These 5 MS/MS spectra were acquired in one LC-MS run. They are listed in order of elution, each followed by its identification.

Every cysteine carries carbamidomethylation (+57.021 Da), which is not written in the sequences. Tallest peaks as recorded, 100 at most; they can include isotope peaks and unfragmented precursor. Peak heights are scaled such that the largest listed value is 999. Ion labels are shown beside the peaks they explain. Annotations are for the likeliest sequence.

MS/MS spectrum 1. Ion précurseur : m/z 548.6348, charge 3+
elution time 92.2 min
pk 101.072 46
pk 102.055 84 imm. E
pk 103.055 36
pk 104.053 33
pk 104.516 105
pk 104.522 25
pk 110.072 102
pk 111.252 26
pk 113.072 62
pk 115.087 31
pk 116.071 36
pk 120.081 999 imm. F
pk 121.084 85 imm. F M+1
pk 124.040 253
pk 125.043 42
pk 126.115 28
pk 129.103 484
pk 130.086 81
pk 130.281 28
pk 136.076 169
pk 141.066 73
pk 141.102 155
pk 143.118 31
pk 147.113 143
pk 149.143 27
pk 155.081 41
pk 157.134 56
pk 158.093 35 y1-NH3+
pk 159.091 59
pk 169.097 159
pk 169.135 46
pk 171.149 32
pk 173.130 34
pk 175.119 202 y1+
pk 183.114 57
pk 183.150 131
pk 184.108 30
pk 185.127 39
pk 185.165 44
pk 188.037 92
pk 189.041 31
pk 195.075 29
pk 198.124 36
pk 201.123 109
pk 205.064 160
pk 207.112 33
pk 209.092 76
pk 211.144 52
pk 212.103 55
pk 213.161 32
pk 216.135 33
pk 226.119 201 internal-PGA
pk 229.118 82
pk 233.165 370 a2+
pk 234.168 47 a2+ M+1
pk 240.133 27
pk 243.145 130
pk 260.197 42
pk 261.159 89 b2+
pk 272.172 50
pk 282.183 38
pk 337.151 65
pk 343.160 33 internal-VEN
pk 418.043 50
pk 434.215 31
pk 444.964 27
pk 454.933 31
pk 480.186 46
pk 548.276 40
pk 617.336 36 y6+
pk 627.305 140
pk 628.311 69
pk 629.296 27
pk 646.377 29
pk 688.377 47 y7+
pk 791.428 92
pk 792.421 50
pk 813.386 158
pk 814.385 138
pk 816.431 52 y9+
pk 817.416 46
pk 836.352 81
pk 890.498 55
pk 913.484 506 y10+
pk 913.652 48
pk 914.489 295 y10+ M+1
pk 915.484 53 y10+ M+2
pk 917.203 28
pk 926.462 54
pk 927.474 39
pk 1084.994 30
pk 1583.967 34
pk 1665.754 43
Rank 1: FIVENKPGAAGNIGTR
Estimated confidence: 90%

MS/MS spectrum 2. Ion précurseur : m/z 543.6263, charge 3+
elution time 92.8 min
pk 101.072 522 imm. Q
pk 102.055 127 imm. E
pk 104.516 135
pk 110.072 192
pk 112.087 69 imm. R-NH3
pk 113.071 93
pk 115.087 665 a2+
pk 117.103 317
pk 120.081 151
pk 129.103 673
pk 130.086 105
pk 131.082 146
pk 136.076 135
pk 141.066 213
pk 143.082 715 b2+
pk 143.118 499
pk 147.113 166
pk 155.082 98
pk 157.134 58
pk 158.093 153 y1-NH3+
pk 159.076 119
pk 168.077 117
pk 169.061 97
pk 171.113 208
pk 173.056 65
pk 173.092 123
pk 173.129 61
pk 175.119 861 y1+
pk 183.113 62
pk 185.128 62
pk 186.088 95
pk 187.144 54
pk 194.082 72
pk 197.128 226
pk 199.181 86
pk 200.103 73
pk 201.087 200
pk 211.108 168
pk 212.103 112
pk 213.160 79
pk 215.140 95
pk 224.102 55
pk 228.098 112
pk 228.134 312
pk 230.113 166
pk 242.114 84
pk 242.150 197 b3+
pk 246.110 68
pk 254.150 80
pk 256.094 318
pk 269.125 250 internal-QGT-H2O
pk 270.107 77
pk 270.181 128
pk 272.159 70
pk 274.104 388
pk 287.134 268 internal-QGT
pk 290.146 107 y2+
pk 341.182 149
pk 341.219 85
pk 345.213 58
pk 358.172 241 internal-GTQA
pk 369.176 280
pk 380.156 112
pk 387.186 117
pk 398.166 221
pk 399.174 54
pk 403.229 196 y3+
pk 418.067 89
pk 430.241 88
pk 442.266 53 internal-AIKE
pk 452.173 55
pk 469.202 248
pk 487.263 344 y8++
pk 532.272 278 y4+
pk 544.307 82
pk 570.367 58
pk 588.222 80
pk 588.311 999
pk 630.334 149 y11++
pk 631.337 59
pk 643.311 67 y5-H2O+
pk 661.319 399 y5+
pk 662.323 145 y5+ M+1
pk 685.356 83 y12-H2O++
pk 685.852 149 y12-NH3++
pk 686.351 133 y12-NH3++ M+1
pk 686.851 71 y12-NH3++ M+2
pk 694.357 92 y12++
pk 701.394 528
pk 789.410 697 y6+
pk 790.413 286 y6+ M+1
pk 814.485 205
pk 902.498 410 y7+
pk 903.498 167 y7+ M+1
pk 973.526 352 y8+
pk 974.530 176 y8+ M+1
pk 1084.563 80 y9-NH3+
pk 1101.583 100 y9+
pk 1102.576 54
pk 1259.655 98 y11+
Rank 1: AAVQGTQAIKEEIDR
Estimated confidence: 99%
Probably mixed in: DGTLITGPSAR [z=2] - b2+ at 173.06 | b3+ at 274.10 | b4+ at 387.19 | y4+ at 430.24 | y6+ at 588.31 | y7+ at 701.39

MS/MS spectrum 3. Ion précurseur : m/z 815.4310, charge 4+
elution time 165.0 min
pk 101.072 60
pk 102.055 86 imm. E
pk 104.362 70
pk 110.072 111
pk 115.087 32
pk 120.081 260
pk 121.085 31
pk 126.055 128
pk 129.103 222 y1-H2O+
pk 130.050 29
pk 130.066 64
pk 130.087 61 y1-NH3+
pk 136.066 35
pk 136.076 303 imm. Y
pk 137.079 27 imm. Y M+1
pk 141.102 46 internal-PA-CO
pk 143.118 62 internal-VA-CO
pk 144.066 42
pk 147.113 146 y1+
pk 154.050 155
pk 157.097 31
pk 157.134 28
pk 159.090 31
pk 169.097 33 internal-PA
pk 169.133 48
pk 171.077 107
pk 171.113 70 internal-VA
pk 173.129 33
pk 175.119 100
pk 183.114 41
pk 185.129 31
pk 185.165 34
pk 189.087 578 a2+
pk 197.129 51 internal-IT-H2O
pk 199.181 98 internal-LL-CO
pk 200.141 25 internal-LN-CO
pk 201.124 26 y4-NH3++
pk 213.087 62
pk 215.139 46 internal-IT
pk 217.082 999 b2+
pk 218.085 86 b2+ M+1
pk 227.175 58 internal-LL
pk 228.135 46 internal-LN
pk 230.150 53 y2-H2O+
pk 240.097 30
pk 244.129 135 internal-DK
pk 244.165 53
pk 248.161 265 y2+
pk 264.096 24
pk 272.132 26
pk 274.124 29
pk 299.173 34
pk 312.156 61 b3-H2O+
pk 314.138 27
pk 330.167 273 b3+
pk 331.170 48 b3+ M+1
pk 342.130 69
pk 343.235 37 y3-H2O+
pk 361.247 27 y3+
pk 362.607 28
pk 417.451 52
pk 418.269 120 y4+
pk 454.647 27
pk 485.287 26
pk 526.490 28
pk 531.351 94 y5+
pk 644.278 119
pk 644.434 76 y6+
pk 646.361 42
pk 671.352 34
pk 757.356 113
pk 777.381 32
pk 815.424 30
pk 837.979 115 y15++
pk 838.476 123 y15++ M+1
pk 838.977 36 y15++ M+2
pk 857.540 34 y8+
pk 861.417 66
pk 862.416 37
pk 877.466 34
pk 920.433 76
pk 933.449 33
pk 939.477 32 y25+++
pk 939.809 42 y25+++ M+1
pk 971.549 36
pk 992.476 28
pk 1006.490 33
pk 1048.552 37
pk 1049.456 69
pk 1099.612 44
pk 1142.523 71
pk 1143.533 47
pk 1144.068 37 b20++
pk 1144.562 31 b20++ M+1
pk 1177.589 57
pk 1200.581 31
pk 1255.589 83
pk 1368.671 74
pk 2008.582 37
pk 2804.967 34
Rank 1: SELLNENDRVVAEDKRPASYDNVLLGITK
Estimated confidence: 90%

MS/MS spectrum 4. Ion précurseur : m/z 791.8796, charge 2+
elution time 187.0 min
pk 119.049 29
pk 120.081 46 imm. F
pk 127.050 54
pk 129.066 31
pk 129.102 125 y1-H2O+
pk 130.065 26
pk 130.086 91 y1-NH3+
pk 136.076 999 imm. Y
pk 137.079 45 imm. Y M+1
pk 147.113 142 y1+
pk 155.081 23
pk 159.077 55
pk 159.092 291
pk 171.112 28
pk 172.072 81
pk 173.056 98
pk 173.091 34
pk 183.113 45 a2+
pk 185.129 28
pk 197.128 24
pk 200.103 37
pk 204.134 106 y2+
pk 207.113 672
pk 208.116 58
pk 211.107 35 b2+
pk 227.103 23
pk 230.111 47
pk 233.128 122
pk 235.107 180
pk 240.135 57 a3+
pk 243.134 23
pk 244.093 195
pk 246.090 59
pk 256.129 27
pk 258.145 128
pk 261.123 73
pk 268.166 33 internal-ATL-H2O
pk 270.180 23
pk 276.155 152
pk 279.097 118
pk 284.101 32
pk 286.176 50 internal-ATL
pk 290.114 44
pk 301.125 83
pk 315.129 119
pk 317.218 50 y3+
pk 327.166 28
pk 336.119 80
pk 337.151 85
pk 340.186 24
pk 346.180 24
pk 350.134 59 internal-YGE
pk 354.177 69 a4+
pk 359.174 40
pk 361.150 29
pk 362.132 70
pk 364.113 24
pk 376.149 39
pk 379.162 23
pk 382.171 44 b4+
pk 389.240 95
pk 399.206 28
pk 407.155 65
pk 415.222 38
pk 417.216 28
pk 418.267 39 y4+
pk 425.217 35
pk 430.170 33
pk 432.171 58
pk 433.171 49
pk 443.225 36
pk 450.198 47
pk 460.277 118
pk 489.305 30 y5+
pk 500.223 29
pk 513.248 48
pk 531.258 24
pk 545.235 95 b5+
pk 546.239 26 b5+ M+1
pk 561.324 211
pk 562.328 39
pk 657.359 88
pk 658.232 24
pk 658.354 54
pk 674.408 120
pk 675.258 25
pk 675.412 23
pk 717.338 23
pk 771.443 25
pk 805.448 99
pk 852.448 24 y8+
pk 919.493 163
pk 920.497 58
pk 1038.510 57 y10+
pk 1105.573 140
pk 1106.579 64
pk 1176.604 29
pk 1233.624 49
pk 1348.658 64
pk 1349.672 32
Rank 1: [Gln->pyro-Glu]-QVGNYGESFEATLGK
Estimated confidence: 90%

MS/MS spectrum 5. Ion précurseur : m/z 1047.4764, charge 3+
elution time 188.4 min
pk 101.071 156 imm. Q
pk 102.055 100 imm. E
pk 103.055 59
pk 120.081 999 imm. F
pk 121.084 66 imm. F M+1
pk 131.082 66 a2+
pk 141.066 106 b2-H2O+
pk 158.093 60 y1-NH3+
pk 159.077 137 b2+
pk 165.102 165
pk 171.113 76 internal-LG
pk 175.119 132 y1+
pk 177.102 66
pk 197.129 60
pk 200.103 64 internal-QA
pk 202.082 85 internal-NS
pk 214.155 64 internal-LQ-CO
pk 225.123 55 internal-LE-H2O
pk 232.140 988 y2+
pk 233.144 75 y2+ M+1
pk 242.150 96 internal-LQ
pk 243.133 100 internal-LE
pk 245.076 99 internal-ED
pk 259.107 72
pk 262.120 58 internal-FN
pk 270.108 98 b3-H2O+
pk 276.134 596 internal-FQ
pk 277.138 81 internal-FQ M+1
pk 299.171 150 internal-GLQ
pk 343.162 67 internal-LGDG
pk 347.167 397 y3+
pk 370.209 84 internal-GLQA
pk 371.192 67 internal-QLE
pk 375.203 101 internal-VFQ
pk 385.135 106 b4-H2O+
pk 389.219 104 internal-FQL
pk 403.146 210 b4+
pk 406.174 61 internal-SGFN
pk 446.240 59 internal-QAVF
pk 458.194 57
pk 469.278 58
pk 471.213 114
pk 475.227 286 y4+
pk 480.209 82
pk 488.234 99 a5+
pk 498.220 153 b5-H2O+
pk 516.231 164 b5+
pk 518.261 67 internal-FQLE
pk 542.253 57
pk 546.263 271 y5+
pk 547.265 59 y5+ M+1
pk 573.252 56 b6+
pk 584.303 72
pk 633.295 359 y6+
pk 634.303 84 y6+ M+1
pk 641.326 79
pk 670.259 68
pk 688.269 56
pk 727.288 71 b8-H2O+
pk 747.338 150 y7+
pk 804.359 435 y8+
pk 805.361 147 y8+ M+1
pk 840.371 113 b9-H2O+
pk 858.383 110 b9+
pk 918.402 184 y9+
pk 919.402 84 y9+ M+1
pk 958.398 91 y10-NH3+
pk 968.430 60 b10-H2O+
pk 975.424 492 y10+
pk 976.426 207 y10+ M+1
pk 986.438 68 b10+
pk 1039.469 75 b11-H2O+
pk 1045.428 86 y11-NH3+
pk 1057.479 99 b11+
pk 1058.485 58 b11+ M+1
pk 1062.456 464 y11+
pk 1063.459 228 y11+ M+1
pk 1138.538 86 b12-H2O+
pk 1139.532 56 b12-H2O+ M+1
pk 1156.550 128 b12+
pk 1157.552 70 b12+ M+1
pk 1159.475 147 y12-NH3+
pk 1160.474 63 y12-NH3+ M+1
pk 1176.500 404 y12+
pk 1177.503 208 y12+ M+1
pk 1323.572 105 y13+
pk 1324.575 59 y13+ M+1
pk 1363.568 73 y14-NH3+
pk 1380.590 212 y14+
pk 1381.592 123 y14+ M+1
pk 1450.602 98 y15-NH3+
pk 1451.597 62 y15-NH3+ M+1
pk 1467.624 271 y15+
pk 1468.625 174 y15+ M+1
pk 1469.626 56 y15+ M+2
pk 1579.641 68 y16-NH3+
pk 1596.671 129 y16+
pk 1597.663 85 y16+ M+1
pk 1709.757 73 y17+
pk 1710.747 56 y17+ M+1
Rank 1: GTEDLGDGLQAVFQLESGFNSGNGNSAQDGR
Estimated confidence: 99%

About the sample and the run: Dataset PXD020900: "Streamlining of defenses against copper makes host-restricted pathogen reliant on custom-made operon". Source organism: Bordetella bronchiseptica. The study examines how Bordetella species cope with copper excess. Bacteria grown in Stainer-Scholte medium with or without 2 mM CuSO4 were analysed by shotgun proteomics of soluble and insoluble fractions to find copper-induced proteins. Recorded for this sample: material: cells; medium: Stainer-Scholte medium. Digested with trypsin. Instrument = Q Exactive.